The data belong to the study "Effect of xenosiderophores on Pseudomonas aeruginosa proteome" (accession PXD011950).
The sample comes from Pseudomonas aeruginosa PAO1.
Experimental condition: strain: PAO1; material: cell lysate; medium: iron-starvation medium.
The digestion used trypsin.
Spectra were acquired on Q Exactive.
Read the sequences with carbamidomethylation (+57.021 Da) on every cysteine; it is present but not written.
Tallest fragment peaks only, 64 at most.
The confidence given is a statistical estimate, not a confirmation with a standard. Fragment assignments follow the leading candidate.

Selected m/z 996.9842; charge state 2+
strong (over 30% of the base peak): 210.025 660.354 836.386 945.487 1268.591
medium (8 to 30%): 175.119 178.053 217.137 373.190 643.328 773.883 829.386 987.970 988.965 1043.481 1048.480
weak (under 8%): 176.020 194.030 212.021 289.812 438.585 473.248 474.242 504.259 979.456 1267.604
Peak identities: y1 at 175.12; a2 at 217.14; b3 at 373.19; y9++ at 473.25; b4 at 474.24; y6-NH3 at 643.33; y6 at 660.35; y8-NH3 at 829.39; y9 at 945.49; parent-H2O++ at 987.97; y10-NH3 at 1043.48; b9 at 1048.48
Putative IDs: {"MIQTQSMLDVADNSGARR": 0.90}
Modifications: none | Error: +1.1 ppm | Cleavages seen: 5 of 17 | From protein: Large ribosomal subunit protein uL14 (rplN, Q9HWE5) | Organism: Pseudomonas aeruginosa